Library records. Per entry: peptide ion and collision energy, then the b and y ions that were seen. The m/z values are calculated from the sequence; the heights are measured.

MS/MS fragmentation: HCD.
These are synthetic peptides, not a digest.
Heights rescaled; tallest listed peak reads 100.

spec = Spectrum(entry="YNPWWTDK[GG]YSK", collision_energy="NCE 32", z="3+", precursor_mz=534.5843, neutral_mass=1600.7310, peak_mz=[147.11,234.14,278.11,375.17,397.21,614.29,639.35,662.82,754.37,855.42,1041.50,1227.58], y=[31,26,55,5,24,9,28,57,42,72,100,22], label=["y1","y2","b2","b3","y3","y8++","y4","y9++","y5","y6","y7","y8"])

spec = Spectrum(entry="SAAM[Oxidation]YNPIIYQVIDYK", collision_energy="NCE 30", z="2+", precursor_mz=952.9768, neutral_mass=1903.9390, peak_mz=[147.11,159.08,230.11,310.18,377.15,425.20,538.29,540.21,637.36,654.26,765.41,928.48,977.48,1041.56,1154.65,1251.70,1365.74,1528.80], y=[8,12,40,25,34,15,19,12,13,9,14,41,3,22,7,100,28,13], label=["y1","b2","b3","y2","b4","y3","y4","b5","y5","b6","y6","y7","b9","y8","y9","y10","y11","y12"])

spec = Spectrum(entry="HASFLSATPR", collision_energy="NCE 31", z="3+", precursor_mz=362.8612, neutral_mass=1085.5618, peak_mz=[175.12,209.10,272.17,296.14,373.22,443.20,444.26,531.29,556.29,643.32], y=[36,67,42,33,36,59,39,100,14,3], label=["y1","b2","y2","b3","y3","b4","y4","y5","b5","b6"])

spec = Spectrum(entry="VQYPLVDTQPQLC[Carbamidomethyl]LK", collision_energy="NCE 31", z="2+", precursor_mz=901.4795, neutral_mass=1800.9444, peak_mz=[147.11,228.13,260.20,391.20,420.23,488.25,533.31,601.33,661.37,700.40,706.38,758.42,787.92,851.95,886.48,987.53,1044.54,1102.56,1201.62,1314.71,1411.76,1574.82], y=[9,100,7,15,17,2,11,4,3,4,18,84,9,2,6,18,2,35,21,11,37,8], label=["y1","b2","y2","b3","y3","b4","y4","b5","y5","b6","y12++","y6","y13++","y14++","y7","y8","b9","y9","y10","y11","y12","y13"])

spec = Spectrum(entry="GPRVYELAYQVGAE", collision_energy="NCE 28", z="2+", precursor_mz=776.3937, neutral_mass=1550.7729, peak_mz=[148.06,219.10,276.12,311.18,375.19,408.22,410.25,443.74,503.25,525.27,573.31,589.30,638.84,666.31,667.35,702.36,702.87,815.44,886.48,1049.54,1177.60,1276.67,1333.69], y=[48,36,31,6,65,3,4,28,16,45,10,52,24,9,16,21,4,31,100,62,84,32,10], label=["y1","y2","y3","b3","y4","b7++","b4","b8++","y5","b9++","b5","b10++","b11++","y6","b12++","b6","b13++","b7","b8","b9","b10","b11","b12"])

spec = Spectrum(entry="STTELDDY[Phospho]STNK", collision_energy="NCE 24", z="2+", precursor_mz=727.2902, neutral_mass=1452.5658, peak_mz=[147.11,189.09,261.16,290.13,362.20,419.18,449.24,518.21,532.26,582.73,633.25,647.29,683.77,692.27,762.32,807.29,922.32,1005.34,1035.40,1164.45,1265.49], y=[4,12,6,4,4,24,10,6,14,4,58,5,6,11,1,22,100,1,78,23,22], label=["y1","b2","y2","b3","y3","b4","y4","y8++","b5","y9++","y10++","b6","y11++","y5","b7","y6","y7","b8","y8","y9","y10"])

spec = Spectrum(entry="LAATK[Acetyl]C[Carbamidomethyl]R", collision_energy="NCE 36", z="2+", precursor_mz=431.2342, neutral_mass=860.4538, peak_mz=[175.12,185.13,256.17,303.66,335.15,339.17,505.26,606.30,677.34,748.38], y=[17,44,2,5,19,1,29,41,100,66], label=["y1","b2","b3","y4++","y2","y5++","y3","y4","y5","y6"])